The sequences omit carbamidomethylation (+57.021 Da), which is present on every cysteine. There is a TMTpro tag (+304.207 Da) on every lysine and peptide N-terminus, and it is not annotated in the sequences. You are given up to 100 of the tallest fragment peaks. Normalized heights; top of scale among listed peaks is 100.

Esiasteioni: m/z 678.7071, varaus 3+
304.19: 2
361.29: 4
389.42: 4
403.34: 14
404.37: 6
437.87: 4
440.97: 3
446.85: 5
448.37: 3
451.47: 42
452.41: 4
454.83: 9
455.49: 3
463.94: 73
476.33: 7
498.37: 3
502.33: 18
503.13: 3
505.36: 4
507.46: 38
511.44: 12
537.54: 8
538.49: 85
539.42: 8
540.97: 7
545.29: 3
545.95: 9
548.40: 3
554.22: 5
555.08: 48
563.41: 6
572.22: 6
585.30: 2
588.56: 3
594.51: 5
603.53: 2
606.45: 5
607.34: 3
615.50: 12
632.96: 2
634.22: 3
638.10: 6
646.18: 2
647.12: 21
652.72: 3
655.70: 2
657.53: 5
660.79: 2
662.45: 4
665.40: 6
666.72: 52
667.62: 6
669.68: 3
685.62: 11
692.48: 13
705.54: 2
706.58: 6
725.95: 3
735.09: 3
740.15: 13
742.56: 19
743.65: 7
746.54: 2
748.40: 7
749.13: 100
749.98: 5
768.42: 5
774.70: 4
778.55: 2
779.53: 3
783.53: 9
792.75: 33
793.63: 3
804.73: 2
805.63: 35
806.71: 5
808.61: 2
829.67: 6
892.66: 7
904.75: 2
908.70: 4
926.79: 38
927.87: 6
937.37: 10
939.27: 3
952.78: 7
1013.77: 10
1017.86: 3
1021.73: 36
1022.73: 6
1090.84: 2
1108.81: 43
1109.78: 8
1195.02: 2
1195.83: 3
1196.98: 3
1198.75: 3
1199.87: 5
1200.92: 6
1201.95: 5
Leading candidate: VTSGGVSESPSGFSK, confident
Mods: only the fixed ones; Elemental formula: C76[13C]14H146N18[15N]4O30; Precursor mass error: +3.4 ppm; Matched intensity: 73%; Bonds covered: 10 of 14; Protein's organism: Homo sapiens; Order taken from the database: V1-G5
Peak labels: 749.13 (b13++); 538.49 (y2+); 463.94 (y6++); 666.72 (b12-H2O++); 555.08 (b9++); 1108.81 (b9+); 451.47 (y1+); 926.79 (y6+); 507.46 (y7++); 1021.73 (b8+); 805.63 (b6+); 792.75 (b14++); 647.12 (b11++); 742.56 (y4+); 740.15 (b13-H2O++); 511.44 (b8++); 615.50 (y9++); 685.62 (y3+); 1013.77 (y7+); 545.95 (b9-H2O++); 783.53 (b14-H2O++); 539.42 (y2+ isotope); 1109.78 (b9+ isotope); 743.65 (y4+ isotope); 892.66 (b7+); 829.67 (y5+); 927.87 (y6+ isotope); 706.58 (b5+); 1022.73 (b8+ isotope); 806.71 (b6+ isotope); 908.70 (y6-H2O+); 452.41 (y1+ isotope)

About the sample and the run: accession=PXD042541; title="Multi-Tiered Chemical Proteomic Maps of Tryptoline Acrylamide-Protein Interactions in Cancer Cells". Organism(s): Homo sapiens. Experimental condition: strain: Ramos; material: cells. Cleaved with trypsin. Ion dissociation was performed by CID. Fragment tolerance: 0.5 m/z.